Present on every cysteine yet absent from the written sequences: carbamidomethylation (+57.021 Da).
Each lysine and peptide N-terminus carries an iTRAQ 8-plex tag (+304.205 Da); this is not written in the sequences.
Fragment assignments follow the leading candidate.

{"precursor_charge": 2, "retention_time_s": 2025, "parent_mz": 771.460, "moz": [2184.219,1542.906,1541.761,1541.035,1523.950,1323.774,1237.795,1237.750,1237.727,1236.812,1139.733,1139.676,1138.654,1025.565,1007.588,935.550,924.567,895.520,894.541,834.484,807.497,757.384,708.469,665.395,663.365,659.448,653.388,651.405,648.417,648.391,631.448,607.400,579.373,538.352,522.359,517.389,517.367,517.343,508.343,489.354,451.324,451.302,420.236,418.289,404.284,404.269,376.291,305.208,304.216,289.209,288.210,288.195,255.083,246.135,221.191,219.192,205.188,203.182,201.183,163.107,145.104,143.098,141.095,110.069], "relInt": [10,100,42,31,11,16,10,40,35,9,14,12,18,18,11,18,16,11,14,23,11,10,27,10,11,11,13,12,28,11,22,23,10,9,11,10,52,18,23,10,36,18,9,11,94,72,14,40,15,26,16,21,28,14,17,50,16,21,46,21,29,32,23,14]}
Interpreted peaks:
451.324 y1
508.343 y2
607.400 y3
708.469 y4
894.541 y5
1025.565 y6
1138.654 y7
404.284 b1
517.367 b2
648.417 b3
834.484 b4
935.550 b5
1007.588 y6-H2O
376.291 a1
Best candidate: VIMWTVGK
Est. probability: 99%
Mods: only the fixed ones
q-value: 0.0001
Observed mass: 1540.905 Da

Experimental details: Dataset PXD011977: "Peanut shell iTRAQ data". Sample: Arachis hypogaea. Digestion was done with trypsin. Source instrument: TripleTOF 5600.